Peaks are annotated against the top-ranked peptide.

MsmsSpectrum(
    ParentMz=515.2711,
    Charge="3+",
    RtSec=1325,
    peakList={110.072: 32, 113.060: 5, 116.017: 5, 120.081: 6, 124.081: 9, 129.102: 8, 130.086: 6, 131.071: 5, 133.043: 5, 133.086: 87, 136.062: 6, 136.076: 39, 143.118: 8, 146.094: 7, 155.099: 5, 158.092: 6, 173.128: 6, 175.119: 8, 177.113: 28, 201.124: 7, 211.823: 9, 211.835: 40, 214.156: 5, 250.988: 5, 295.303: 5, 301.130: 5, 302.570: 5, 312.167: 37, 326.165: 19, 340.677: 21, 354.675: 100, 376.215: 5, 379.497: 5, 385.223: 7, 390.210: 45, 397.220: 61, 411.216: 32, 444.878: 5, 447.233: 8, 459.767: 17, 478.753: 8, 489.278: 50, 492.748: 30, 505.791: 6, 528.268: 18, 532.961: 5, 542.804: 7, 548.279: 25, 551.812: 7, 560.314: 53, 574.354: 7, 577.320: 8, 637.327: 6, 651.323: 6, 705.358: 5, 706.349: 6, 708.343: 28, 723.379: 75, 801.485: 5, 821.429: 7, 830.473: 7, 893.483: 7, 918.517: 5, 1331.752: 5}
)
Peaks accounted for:
y1: 175.12
y4: 390.21
y5: 489.28
y6: 560.31
y7: 723.38
y9: 893.48
b3: 385.22
b5: 651.32
b5^2+: 326.17
b6: 708.34
b6^2+: 354.68
b7: 821.43
b7^2+: 411.22
b8^2+: 492.75
b9^2+: 528.27
y1-NH3: 158.09
y7-NH3: 706.35
immonium H: 110.07
immonium Y: 136.08
First choice: LRN(deam)EHGIYAVGTGR, probability 90%
Molecular formula: C66H106N22O21
Monoisotopic mass: 1542.7903 Da
Precursor error: +0.8 ppm
Explained intensity: 51%
Cleavages seen: 8 of 13
Order not fixed by the main ion series: L1-N3, E4-H5, G11-G13

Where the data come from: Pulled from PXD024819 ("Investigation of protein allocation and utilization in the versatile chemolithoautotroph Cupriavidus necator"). This sample is of Cupriavidus necator H16 origin. Sample conditions: strain: H16 (DSM 428); genome: GCA_000009285.2; material: whole cells; setting: chemostat steady state; medium: minimal medium, ammonium limitation (fructose carbon source); dilution rate: 0.25 per hour. The peptides result from digestion with trypsin. Fragmentation was carried out by HCD, with Q Exactive HF as the instrument.